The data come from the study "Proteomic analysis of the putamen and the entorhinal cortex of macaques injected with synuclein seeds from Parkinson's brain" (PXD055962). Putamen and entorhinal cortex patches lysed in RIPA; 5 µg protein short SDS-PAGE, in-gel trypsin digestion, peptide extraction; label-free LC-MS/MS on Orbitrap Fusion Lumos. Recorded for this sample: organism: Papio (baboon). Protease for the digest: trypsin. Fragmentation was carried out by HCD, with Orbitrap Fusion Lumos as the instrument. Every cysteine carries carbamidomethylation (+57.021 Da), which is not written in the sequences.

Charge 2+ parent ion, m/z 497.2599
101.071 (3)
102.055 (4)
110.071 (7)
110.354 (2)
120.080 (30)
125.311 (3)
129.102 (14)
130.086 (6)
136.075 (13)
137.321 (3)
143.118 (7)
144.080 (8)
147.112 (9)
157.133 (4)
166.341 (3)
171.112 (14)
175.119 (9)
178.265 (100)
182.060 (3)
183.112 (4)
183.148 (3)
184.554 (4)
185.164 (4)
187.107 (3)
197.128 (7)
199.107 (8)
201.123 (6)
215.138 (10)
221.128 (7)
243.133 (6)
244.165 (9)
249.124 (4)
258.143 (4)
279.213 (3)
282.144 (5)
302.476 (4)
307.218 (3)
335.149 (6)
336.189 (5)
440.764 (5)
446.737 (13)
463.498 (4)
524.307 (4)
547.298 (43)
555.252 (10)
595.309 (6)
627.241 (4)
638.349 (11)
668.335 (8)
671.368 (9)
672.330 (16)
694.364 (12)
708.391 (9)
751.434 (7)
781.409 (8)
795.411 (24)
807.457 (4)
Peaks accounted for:
- y1, 175.119
- y4, 547.298
- y5, 694.364
- y6, 795.411
- y7(2+), 446.737
- b2, 199.107
- b6, 672.330
- b3-H2O, 282.144
- a2, 171.112
- Q immonium, 101.071
- F immonium, 120.080
Potential peptides: {"TPTFPQFR": 0.99}
PTMs: none
Formula: C47H68N12O12
Monoisotopic mass: 992.5080 Da
Precursor mass error: -2.7 ppm
Bonds covered: 6 of 7
Residues whose order the peaks leave open: P5-Q6